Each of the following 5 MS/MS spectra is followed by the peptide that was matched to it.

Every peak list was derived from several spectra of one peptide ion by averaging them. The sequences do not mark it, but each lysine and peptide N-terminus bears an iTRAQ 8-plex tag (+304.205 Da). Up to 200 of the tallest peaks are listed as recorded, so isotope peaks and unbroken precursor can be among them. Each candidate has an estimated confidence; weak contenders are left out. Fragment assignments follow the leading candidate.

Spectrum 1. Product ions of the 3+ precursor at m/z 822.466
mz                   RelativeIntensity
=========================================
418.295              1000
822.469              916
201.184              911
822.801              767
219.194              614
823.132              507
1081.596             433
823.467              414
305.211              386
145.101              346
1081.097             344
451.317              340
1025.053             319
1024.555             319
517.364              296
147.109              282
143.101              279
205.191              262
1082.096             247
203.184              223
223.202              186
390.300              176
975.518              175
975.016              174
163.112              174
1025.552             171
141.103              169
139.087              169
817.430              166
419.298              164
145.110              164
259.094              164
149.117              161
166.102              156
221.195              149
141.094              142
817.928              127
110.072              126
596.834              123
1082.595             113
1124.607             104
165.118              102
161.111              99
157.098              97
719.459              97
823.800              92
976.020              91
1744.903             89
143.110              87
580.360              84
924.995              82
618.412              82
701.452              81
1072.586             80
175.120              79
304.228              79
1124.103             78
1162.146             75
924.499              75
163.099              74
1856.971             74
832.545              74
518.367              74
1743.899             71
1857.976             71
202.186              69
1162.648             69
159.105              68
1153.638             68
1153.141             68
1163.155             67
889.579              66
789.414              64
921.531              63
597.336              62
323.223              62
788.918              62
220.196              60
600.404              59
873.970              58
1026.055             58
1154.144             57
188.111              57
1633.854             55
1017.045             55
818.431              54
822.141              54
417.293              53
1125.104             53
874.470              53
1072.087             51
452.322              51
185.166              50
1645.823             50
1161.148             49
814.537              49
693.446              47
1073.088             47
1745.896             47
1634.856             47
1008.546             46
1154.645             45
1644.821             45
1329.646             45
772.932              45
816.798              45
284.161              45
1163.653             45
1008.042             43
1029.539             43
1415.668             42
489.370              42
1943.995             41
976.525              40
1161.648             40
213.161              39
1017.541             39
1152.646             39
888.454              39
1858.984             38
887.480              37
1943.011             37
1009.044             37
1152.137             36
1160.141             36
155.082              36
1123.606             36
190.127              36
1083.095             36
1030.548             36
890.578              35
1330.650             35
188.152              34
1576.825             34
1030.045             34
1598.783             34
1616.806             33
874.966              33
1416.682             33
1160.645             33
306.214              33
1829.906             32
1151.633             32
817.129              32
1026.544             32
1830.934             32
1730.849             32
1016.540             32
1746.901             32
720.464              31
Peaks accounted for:
305.211	whole tag
306.214	whole tag iso1
390.300	a1
418.295	b1
419.298	b1 iso1
451.317	y1
452.322	y1 iso1
489.370	a2
517.364	b2
518.367	b2 iso1
580.360	y2
596.834	y7++
597.336	y7++ iso1
600.404	b3-H2O
618.412	b3
693.446	y3
701.452	b4-H2O
719.459	b4
720.464	b4 iso1
772.932	b12++
788.918	y11++
789.414	y11++ iso1
814.537	b5-H2O
816.798	precursor-NH3+++
817.129	precursor-NH3+++ iso1
817.430	y12++
817.928	y12++ iso1
818.431	y12++ iso2
822.469	precursor+++
822.801	precursor+++ iso1
823.132	precursor+++ iso2
823.467	precursor+++ iso3
832.545	b5
873.970	y13++
874.470	y13++ iso1
874.966	y13++ iso2
889.579	b6
890.578	b6 iso1
921.531	y5
924.499	y14++
924.995	y14++ iso1
975.016	y15++
975.518	y15++ iso1
976.020	y15++ iso2
976.525	y15++ iso3
1008.042	b16++
1008.546	b16++ iso1
1009.044	b16++ iso2
1024.555	y16++
1025.053	y16++ iso1
1025.552	y16++ iso2
1026.055	y16++ iso3
1576.825	y11
1616.806	y12-NH3
1633.854	y12
1634.856	y12 iso1
1830.934	y14-NH3
Putative peptide: IVTTLGPATDRDNNLEK (almost certain)
Protein: Pyruvate kinase II (pykA, P21599) | Location: 10-26 | Organism: Escherichia coli

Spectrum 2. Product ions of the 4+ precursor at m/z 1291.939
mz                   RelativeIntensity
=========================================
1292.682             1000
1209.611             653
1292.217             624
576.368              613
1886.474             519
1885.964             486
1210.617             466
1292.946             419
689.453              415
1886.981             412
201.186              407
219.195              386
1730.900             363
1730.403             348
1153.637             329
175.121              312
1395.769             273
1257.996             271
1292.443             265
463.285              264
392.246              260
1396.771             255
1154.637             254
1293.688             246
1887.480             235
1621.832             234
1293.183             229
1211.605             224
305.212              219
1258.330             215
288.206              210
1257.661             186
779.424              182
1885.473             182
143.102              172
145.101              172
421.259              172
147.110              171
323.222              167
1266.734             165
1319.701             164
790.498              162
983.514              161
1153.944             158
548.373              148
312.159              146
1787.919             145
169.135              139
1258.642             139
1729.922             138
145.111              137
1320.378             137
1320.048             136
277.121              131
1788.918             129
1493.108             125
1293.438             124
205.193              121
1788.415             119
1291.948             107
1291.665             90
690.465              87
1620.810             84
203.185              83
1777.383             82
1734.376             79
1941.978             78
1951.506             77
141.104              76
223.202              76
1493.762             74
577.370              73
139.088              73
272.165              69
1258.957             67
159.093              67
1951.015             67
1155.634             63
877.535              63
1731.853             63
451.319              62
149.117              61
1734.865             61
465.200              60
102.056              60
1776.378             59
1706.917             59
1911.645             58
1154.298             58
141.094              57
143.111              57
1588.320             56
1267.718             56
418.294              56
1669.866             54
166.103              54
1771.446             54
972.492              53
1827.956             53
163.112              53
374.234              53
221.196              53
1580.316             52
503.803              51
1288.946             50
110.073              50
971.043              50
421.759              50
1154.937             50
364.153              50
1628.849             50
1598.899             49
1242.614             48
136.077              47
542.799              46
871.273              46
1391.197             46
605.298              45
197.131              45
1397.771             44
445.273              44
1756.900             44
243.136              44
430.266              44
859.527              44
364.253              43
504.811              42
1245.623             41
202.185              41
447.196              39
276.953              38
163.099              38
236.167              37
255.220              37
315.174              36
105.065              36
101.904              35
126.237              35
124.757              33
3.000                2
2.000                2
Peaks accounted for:
102.056	immonium E
110.073	immonium H
136.077	immonium Y
159.093	immonium W
169.135	internal PV-CO
175.121	y1
197.131	internal PV
243.136	internal EL
277.121	internal FE
288.206	y2
305.212	whole tag
312.159	internal PVD
364.153	internal SFE
364.253	a1
392.246	b1
445.273	b2-H2O
463.285	b2
465.200	internal TSFE
548.373	a3
576.368	b3
577.370	b3 iso1
605.298	y10++
689.453	b4
690.465	b4 iso1
779.424	y6
790.498	b5
859.527	b6-H2O
877.535	b6
971.043	y13++
983.514	y8
1153.637	b8
1154.637	b8 iso1
1155.634	b8 iso2
1209.611	y10
1210.617	y10 iso1
1211.605	y10 iso2
1266.734	b9
1267.718	b9 iso1
1291.948	precursor++++
1292.217	precursor++++ iso1
1319.701	y20-NH3++
1395.769	b10
1396.771	b10 iso1
1397.771	b10 iso2
1628.849	y25-NH3++
1706.917	b13
1729.922	y28++
1730.403	y28++ iso1
1730.900	y28++ iso2
1827.956	y30-H2O++
1885.473	y31++
1885.964	y31++ iso1
1886.474	y31++ iso2
1886.981	y31++ iso3
Putative peptide: SALITSFELEPVDGGAVAEYRPGQYLGVWLKPEGFPHQEIR (highly likely)
Protein: Flavohemoprotein (hmp, P24232) | Location: 164-204 | Organism: Escherichia coli

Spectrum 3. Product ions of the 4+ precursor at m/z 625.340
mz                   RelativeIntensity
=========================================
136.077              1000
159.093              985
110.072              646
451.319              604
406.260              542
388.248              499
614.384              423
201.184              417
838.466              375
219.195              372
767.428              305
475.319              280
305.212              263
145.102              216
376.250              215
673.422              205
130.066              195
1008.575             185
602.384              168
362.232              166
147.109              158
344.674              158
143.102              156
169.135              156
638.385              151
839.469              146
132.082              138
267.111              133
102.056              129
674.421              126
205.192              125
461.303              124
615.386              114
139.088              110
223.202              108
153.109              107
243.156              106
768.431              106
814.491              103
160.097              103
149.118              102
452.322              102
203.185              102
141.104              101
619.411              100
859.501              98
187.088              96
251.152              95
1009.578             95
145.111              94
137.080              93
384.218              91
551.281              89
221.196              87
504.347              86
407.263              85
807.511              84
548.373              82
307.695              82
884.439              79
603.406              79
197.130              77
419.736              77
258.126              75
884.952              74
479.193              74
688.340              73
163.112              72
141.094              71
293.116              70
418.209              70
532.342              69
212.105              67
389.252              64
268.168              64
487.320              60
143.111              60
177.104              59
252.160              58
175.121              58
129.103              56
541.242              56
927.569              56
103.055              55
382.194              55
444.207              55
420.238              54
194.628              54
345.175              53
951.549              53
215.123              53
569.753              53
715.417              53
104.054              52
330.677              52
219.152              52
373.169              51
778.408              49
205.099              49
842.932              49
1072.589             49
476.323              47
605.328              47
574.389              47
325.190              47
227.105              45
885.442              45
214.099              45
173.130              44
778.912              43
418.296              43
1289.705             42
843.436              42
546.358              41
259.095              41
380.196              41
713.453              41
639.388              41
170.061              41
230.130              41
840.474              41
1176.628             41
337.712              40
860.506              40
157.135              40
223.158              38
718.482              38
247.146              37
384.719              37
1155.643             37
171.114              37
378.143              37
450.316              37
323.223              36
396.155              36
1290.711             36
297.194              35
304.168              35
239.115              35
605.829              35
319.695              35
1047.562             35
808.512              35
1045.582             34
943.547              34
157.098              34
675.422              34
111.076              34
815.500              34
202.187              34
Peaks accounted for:
102.056	immonium E
104.054	immonium M
110.072	immonium H
111.076	immonium H iso1
136.077	immonium Y
137.080	immonium Y iso1
159.093	immonium W
160.097	immonium W iso1
268.168	internal PVA
305.212	whole tag
307.695	y2++
378.143	internal HEE-H2O
380.196	internal LHE
382.194	internal MLH
396.155	internal HEE
406.260	b1
407.263	b1 iso1
444.207	internal AWW
451.319	y1
452.322	y1 iso1
475.319	a2
476.323	a2 iso1
574.389	a3
602.384	b3
605.328	y7++
605.829	y7++ iso1
614.384	y2
615.386	y2 iso1
673.422	b4
674.421	b4 iso1
675.422	b4 iso2
713.453	y3
778.408	b10++
778.912	b10++ iso1
842.932	b11++
843.436	b11++ iso1
859.501	b5
860.506	b5 iso1
884.439	b12-H2O++
884.952	b12-H2O++ iso1
885.442	b12-H2O++ iso2
943.547	y5
1045.582	b6
1072.589	y6
1176.628	b7
1289.705	b8
1290.711	b8 iso1
Putative peptide: TPVAWWMLHEETVYK (almost certain)
Protein: Acid stress chaperone HdeB (hdeB, P0AET2) | Location: 51-65 | Organism: Escherichia coli

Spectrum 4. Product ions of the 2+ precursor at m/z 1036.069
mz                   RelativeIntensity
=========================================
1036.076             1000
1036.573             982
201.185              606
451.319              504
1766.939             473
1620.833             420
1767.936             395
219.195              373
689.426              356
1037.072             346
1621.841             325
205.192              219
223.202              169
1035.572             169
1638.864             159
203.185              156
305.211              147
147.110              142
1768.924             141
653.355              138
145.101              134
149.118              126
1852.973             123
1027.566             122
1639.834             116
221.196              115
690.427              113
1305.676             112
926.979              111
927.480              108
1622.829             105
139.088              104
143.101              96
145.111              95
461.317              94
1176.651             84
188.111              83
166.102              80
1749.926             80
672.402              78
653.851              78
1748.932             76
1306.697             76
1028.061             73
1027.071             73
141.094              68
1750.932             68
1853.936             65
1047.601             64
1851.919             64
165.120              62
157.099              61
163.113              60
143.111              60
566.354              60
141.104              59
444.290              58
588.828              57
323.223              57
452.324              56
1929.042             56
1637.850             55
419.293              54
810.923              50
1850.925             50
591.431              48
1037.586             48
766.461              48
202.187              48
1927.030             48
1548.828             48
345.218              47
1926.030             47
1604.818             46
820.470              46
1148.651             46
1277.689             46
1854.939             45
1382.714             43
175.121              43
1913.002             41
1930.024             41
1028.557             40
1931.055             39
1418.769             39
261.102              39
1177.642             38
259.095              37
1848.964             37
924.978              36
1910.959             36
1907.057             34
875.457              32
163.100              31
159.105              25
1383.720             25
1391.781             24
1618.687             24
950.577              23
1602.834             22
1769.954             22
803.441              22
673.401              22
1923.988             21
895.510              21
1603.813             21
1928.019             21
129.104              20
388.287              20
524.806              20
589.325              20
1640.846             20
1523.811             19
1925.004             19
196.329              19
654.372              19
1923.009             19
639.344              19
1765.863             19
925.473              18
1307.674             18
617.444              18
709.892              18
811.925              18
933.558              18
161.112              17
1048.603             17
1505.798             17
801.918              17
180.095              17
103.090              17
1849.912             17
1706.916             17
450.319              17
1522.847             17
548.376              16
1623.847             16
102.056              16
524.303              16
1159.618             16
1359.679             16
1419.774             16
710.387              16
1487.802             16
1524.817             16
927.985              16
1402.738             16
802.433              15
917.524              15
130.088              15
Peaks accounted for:
102.056	immonium E
305.211	whole tag
451.319	y1
452.324	y1 iso1
461.317	b1
524.303	b6++
524.806	b6++ iso1
566.354	y2
588.828	b7++
589.325	b7++ iso1
672.402	b3-NH3
673.401	b3-NH3 iso1
689.426	b3
690.427	b3 iso1
709.892	b9++
710.387	b9++ iso1
766.461	y4
801.918	b11-H2O++
802.433	b11-H2O++ iso1
803.441	b4-NH3
810.923	b11++
820.470	b4
895.510	y5
933.558	b5
1027.071	precursor-H2O++
1027.566	precursor-NH3++
1028.061	precursor-NH3++ iso1
1028.557	precursor-NH3++ iso2
1036.076	precursor++
1036.573	precursor++ iso1
1037.072	precursor++ iso2
1037.586	precursor++ iso3
1047.601	b6
1048.603	b6 iso1
1148.651	a7
1159.618	b7-NH3
1176.651	b7
1177.642	b7 iso1
1277.689	a8
1305.676	b8
1306.697	b8 iso1
1382.714	y9
1383.720	y9 iso1
1418.769	b9
1419.774	b9 iso1
1487.802	b10-H2O
1505.798	b10
1602.834	b11-H2O
1603.813	b11-NH3
1620.833	b11
1621.841	b11 iso1
1622.829	b11 iso2
1623.847	b11 iso3
Putative peptide: RLDMLNEELSDK (almost certain)
Protein: Chaperone protein ClpB (clpB, P63284) | Location: 440-451 | Organism: Escherichia coli

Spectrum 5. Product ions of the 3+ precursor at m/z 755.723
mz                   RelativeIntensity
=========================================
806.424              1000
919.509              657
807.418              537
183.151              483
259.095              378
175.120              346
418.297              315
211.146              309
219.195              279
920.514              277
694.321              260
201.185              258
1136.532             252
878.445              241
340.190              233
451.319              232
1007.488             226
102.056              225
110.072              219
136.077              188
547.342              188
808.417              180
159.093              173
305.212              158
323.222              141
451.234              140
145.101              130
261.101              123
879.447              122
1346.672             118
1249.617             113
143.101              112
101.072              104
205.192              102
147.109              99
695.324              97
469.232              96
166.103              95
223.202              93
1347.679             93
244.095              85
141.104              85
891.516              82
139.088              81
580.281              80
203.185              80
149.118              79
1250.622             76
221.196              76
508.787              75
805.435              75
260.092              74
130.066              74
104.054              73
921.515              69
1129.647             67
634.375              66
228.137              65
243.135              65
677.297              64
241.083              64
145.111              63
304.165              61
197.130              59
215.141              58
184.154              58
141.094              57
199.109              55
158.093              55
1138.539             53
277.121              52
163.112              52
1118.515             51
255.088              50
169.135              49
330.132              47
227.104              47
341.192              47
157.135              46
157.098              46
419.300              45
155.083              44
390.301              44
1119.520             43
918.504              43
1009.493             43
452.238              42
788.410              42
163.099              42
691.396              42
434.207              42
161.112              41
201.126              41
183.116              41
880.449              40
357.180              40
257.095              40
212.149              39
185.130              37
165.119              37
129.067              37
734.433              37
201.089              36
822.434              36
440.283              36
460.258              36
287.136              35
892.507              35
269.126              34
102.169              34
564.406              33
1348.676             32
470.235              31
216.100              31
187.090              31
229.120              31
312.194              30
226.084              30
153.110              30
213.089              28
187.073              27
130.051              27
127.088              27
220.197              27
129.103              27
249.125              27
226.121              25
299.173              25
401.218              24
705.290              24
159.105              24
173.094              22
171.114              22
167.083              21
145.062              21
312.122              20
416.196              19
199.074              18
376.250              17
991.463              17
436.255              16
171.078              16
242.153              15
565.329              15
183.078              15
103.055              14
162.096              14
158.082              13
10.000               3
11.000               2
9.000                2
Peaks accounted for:
102.056	immonium E
158.093	y1-NH3
175.120	y1
226.121	y3++
260.092	internal SGD
287.136	y2-NH3
299.173	internal ALN
304.165	y2
305.212	whole tag
312.122	internal EEA-H2O
330.132	internal EEA
340.190	internal PLE
341.192	internal PLE iso1
357.180	internal LNE
390.301	a1
418.297	b1
419.300	b1 iso1
434.207	y3-NH3
451.234	y3
452.238	y3 iso1
469.232	internal PLEE
470.235	internal PLEE iso1
547.342	b2
580.281	y4
634.375	b3
677.297	y5-NH3
691.396	b4
694.321	y5
695.324	y5 iso1
788.410	b5-H2O
806.424	b5
807.418	b5 iso1
808.417	b5 iso2
878.445	y7
879.447	y7 iso1
880.449	y7 iso2
891.516	a6
892.507	a6 iso1
919.509	b6
920.514	b6 iso1
921.515	b6 iso2
1007.488	y8
1118.515	y9-H2O
1119.520	y9-H2O iso1
1129.647	b8
1136.532	y9
1249.617	y10
1250.622	y10 iso1
1346.672	y11
1347.679	y11 iso1
1348.676	y11 iso2
Putative peptide: LESGDLPLEEALNEFER (almost certain)
Protein: Exodeoxyribonuclease 7 small subunit (xseB, P0A8G9) | Location: 25-41 | Organism: Escherichia coli

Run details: Species: Escherichia coli. Dissociation method: HCD.